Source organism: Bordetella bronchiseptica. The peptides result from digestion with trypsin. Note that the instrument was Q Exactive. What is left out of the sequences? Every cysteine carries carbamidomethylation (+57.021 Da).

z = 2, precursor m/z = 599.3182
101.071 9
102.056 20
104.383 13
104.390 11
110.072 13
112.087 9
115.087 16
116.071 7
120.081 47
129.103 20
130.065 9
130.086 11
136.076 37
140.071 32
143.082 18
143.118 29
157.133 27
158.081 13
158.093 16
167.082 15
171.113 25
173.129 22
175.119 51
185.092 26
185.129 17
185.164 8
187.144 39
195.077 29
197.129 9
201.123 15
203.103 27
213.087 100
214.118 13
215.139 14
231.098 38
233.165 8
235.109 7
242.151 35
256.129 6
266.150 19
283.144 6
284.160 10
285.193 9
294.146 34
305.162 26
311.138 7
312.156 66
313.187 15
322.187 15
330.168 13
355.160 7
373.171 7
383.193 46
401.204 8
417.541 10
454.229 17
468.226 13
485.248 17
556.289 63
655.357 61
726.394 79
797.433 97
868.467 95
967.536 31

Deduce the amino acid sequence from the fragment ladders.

From precursor m/z 599.3182 and charge 2+, the neutral mass comes to 1196.622 Da.

y ions read from the C-terminal end; the starting point is water plus a proton (19.018):
y1 175.119: +156.101 = R
y2 322.187: +147.068 = F
y3 485.248: +163.061 = Y
y4 556.289: +71.041 = A
y5 655.357: +99.068 = V
y6 726.394: +71.037 = A
y7 797.433: +71.039 = A
y8 868.467: +71.034 = A
y9 967.536: +99.069 = V
From the last y ion to the intact peptide (MH+): 230.09 = possibly E + T, or M + V

The b ladder begins at 1.007 (a proton) and is read from the N-terminus:
b2 231.098: +230.091 = possibly E + T, or M + V
b3 330.168: +99.070 = V
b4 401.204: +71.036 = A

These steps get as far as [gap 230.091]VAAAVAYFR, leaving the gaps open.

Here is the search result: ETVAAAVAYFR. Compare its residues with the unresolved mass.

The gap of 230.091 is ET, calculated 230.090.
Peptide mass: 1196.619 Da (calculated).

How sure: 99%
Peaks accounted for:
m/z 213.09: b2-18
m/z 797.43: y7
m/z 868.47: y8
m/z 726.39: y6
m/z 312.16: b3-18
m/z 556.29: y4
m/z 655.36: y5
m/z 175.12: y1
m/z 120.08: Imm-F
m/z 383.19: b4-18
m/z 231.10: b2
m/z 136.08: Imm-Y
m/z 242.15: internal-VAA
m/z 967.54: y9
m/z 143.12: internal-VA-28
m/z 203.10: a2
m/z 305.16: y2-17
m/z 171.11: internal-VA
m/z 173.13: internal-TV-28
m/z 102.06: a1
m/z 143.08: internal-AA
m/z 485.25: y3
m/z 454.23: b5-18
m/z 115.09: internal-AA-28
m/z 158.09: y1-17
m/z 322.19: y2
m/z 313.19: internal-VAAA
m/z 201.12: internal-TV
m/z 214.12: internal-AAA
m/z 468.23: y3-17
m/z 330.17: b3
m/z 112.09: Imm-R-17
m/z 401.20: b4
m/z 235.11: internal-AY
m/z 311.14: internal-YF
m/z 283.14: internal-YF-28